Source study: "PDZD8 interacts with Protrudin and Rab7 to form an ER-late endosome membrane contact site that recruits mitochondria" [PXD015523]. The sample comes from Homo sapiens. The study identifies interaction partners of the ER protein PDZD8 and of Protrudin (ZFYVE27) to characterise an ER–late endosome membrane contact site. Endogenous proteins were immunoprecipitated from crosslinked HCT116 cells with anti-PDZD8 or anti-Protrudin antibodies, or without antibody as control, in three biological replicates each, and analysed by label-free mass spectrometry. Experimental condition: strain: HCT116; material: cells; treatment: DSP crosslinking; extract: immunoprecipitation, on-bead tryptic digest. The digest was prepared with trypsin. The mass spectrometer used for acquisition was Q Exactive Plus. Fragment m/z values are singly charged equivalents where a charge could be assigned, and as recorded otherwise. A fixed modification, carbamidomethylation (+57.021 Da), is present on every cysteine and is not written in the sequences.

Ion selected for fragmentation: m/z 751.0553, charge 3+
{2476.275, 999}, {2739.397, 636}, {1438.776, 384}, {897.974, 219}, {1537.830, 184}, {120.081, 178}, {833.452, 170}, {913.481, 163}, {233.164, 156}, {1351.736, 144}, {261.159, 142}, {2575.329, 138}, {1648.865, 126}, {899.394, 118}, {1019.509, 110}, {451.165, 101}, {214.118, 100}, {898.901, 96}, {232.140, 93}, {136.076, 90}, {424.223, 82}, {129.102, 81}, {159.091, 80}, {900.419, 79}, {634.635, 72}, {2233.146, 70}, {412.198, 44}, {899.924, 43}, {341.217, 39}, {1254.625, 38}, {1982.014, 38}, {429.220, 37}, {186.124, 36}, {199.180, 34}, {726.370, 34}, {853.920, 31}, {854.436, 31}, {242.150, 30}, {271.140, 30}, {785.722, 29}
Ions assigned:
| m/z | ion |
|---|---|
| 1351.736 | y12 |
| 1438.776 | y13 |
| 1537.830 | y14 |
| 833.452 | y15++ |
| 897.974 | y16++ |
| 1019.509 | y18++ |
| 214.118 | b2 |
| 271.140 | b3 |
| 900.419 | b8 |
| 1648.865 | y15-NH3 |
| 186.124 | a2 |
| 120.081 | immonium F |
| 159.091 | immonium W |
Leading candidate: VNGWEQVSPVSVDKVGTFFR, 90%
Mods: none
Molecular formula: C103H155N27O30
Monoisotopic mass: 2250.1433 Da
Matched intensity: 35%
Protein's organism: Homo sapiens